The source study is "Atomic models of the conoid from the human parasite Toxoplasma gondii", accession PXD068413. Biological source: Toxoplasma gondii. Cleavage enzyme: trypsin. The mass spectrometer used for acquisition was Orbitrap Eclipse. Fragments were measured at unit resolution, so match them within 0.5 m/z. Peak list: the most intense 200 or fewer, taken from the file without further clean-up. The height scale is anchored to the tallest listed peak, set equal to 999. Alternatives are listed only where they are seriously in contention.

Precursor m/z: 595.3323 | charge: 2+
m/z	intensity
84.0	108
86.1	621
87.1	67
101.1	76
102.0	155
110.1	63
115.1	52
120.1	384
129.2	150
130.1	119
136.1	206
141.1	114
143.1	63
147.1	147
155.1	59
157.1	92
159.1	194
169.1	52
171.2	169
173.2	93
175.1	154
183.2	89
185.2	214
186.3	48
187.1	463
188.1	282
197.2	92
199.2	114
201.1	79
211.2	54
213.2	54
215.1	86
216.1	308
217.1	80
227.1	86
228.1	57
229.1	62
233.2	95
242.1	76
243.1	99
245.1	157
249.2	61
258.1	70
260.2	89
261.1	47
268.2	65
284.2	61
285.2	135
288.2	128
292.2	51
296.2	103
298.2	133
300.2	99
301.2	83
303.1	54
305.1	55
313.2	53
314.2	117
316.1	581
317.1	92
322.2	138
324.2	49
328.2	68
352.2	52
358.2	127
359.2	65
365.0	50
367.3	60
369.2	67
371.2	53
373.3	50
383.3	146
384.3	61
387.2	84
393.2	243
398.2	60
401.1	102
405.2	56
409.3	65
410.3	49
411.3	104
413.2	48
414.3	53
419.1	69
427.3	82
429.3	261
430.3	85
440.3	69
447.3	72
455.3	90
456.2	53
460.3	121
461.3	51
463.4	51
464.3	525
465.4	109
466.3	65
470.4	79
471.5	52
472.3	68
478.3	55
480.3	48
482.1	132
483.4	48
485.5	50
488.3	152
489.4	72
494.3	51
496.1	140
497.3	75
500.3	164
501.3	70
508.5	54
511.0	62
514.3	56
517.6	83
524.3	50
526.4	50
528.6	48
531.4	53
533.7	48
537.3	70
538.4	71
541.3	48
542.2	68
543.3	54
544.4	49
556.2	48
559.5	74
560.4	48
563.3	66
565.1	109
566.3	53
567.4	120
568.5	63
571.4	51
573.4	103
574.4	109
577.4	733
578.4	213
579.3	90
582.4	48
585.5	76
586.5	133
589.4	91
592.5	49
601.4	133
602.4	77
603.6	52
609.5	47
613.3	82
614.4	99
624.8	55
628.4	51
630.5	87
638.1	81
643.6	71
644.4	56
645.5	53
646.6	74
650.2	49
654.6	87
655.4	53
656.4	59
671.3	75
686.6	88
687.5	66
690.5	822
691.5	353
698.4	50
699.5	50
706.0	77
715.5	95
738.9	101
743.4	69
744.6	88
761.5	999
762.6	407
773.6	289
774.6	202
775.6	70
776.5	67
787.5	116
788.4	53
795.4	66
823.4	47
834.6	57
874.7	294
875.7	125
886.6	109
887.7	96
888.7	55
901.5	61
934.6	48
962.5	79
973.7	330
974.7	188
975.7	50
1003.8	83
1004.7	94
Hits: {"ADELALLAAFR": "99%"}
Monoisotopic mass: 1188.6503 Da | Mass error: -0.2 ppm | Explained intensity: 38% | Backbone bonds with an ion: 9 of 10 | Precursor neutral mass: 1188.650 Da
Annotation: y7+ 761.5, y6+ 690.5, y5+ 577.4, imm(L/I) 86.1, b3+ 316.1, y4+ 464.3, b2+ 187.1, y7+ 13C 762.6, imm(F) 120.1, y6+ 13C 691.5, y8+ 874.7, b4+ 429.3, y3+ 393.2, y5+ 13C 578.4, a2+ 159.1, b5+ 500.3, y1+ 175.1, y2+ 322.2, parent-H2O++ 586.5, b3-H2O+ 298.2, a3+ 288.2, y8+ 13C 875.7, y4+ 13C 465.4, b4-H2O+ 411.3, y7-NH3+ 744.6, b4+ 13C 430.3, y9+ 1003.8, b6+ 613.3, y4-NH3+ 447.3, b5+ 13C 501.3